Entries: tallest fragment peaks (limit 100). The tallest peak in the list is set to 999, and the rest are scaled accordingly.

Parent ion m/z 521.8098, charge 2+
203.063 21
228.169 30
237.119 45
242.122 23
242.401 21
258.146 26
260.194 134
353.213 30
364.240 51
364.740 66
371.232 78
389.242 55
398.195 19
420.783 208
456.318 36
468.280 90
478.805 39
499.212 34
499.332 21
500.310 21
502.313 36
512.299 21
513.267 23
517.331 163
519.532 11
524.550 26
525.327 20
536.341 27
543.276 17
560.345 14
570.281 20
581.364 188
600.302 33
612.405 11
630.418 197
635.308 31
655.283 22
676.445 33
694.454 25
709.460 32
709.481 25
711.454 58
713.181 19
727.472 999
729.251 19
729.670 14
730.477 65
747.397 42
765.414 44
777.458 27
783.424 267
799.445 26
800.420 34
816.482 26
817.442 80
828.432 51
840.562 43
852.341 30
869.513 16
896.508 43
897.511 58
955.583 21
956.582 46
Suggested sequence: SDLPIKEIK [near certain]
Modified residues: none; Monoisotopic mass: 1041.6070 Da; Intensity explained: 67%; Cleavages seen: 8 of 8; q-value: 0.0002; Order not shown by the fragments: none
Peak assignments: y2 260.194, y3 389.242, y4 517.331, y5 630.418, y6 727.472, y6^2 364.240, y7 840.562, y7^2 420.783, y8 955.583, b2 203.063, b7 783.424, b8 896.508, y3-H2O 371.232, y4-H2O 499.332, y4-NH3 500.310, y5-H2O 612.405, y6-H2O 709.460, b7-H2O 765.414, internal-KE 258.146, internal-PIKE 468.280, internal-PIKEI 581.364

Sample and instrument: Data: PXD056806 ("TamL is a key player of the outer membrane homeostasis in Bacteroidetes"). Biological source: Flavobacterium johnsoniae. Sample conditions: medium: CYE medium. Peptides were produced with trypsin as the protease. Which instrument? timsTOF Pro.